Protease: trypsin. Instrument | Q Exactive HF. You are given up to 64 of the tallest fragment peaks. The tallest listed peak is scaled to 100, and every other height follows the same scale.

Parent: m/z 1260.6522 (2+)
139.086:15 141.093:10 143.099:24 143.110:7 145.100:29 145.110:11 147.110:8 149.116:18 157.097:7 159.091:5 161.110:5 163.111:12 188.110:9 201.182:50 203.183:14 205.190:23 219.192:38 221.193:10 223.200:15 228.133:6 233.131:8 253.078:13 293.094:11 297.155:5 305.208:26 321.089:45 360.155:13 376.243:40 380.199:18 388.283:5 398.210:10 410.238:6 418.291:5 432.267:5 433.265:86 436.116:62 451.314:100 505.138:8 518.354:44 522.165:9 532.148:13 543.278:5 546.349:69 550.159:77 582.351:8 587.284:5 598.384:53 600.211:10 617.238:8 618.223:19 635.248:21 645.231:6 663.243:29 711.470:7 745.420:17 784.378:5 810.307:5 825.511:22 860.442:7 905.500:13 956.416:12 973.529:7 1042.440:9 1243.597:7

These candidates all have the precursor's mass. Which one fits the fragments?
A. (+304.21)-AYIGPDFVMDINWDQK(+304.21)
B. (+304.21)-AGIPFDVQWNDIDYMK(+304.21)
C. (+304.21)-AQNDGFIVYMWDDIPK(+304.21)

B, namely (+304.21)-AGIPFDVQWNDIDYMK(+304.21). b and y ions with a match: 2 for A, 9 for B and 2 for C.

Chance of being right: 0.99
Ions assigned: {"451.314": "y1", "433.265": "b2", "546.349": "b3", "518.354": "a3", "376.243": "b1", "305.208": "intact tag", "745.420": "y3", "905.500": "b6", "360.155": "int PFD", "582.351": "y2", "860.442": "y4", "973.529": "y5", "159.091": "immonium W"}